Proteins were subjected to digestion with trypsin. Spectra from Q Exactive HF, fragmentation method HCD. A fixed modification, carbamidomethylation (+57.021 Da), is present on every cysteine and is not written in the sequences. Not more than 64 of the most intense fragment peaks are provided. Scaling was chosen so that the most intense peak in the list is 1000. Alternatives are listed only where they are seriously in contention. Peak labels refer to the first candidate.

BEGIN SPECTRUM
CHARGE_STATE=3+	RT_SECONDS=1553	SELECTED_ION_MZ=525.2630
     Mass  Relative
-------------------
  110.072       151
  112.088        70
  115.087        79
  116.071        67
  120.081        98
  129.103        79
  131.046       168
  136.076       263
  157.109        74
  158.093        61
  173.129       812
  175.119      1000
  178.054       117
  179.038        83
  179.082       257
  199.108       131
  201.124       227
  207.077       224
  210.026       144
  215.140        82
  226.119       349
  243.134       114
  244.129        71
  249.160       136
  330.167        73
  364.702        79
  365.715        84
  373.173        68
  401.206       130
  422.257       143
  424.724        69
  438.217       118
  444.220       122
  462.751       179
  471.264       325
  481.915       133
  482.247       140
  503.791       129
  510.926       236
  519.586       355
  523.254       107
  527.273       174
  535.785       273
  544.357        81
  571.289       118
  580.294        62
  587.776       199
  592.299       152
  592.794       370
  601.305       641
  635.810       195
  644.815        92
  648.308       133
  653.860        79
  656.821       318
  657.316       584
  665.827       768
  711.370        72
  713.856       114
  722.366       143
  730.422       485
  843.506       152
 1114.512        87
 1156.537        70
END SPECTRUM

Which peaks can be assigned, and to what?
* 175.119 = y1
* 364.702 = y5^2
* 471.264 = y7^2
* 535.785 = y8^2
* 601.305 = y9^2
* 401.206 = y9^3
* 665.827 = y10^2
* 444.220 = y10^3
* 722.366 = y11^2
* 481.915 = y11^3
* 131.046 = b1
* 244.129 = b2
* 373.173 = b3
* 157.109 = y1-H2O
* 158.093 = y1-NH3
* 711.370 = y5-NH3
* 462.751 = y7-NH3^2
* 527.273 = y8-NH3^2
* 592.299 = y9-H2O^2
* 592.794 = y9-NH3^2
* 656.821 = y10-H2O^2
* 657.316 = y10-NH3^2
* 713.856 = y11-NH3^2
* 226.119 = b2-H2O
* 519.586 = p-NH3^3
* 215.140 = LE-CO internal
* 243.134 = LE internal
* 112.088 = imm(R-NH3)
* 482.247 = y11^3 13C

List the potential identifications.
1. [Carbamyl]-SLEMEGRPWNRR - 0.90